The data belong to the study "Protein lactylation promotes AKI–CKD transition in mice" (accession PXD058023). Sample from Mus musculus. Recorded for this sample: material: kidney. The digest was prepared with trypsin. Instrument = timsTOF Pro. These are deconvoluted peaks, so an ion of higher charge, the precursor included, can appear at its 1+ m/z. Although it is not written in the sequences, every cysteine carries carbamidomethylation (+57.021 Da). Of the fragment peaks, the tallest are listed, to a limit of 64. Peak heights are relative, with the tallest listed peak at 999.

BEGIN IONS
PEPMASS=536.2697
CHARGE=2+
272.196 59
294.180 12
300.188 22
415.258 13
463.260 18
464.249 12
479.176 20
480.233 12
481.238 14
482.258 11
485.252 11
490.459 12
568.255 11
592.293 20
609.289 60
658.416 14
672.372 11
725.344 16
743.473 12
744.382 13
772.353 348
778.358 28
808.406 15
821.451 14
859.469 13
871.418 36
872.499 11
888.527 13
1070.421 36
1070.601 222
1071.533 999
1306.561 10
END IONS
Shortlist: {"K[+72.0211]VYEADFK": "fairly high, 90%"}
Mods: lactylation on K1; Monoisotopic mass: 1070.5284 Da; Mass error: -3.3 ppm; Matched intensity: 77%; Bond coverage: 5 of 7; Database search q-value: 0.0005; Taxon: Mus musculus; Order not shown by the fragments: A5-D6, F7-K8
Explained peaks: a2 at 272.196, y2 at 294.180, b2 at 300.188, b3 at 463.260, internal-YEAD at 479.176, b4 at 592.293, y5 at 609.289, y6 at 772.353, b6 at 778.358, y7 at 871.418, prec at 1071.533